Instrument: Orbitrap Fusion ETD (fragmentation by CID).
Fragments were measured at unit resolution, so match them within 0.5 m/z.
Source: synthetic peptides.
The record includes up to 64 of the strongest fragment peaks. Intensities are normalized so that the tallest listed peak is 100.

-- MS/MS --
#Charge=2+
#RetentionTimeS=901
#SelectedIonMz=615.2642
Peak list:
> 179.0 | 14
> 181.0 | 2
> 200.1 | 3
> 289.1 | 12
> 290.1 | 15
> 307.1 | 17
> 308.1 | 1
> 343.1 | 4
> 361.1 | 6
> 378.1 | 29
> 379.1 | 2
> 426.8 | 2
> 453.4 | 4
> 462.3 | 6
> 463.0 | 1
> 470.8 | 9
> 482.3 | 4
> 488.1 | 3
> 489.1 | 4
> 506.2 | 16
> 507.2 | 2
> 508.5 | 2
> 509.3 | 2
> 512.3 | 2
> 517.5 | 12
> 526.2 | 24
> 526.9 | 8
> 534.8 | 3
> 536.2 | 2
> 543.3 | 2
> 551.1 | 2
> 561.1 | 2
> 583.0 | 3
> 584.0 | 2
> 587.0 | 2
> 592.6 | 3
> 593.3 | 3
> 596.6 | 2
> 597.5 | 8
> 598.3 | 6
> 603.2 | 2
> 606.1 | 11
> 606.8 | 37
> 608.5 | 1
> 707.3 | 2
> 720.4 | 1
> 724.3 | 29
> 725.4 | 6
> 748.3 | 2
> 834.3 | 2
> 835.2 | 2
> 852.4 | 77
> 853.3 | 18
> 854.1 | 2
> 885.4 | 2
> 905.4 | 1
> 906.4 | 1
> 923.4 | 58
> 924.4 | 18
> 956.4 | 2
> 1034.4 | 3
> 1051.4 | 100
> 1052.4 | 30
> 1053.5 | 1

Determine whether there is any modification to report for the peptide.
Yes, the peptide is modified: carbamidomethylation on C11.

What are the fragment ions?
* 179.0 = y1
* 307.1 = y2
* 378.1 = y3
* 506.2 = y4
* 748.3 = y6
* 956.4 = y8
* 543.3 = y9^2+
* 482.3 = b5
* 724.3 = b7
* 852.4 = b8
* 923.4 = b9
* 1051.4 = b10
* 526.2 = b10^2+
* 289.1 = y2-18
* 290.1 = y2-17
* 361.1 = y3-17
* 488.1 = y4-18
* 489.1 = y4-17
* 593.3 = b6-18
* 707.3 = b7-17
* 1034.4 = b10-17
* 606.1 = precursor-18^2+
* 379.1 = y3 M+1
* 507.2 = y4 M+1
* 725.4 = b7 M+1
* 853.3 = b8 M+1
* 924.4 = b9 M+1
* 1052.4 = b10 M+1

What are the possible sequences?
#1 SGEAHELQAQC[Carbamidomethyl], 0.99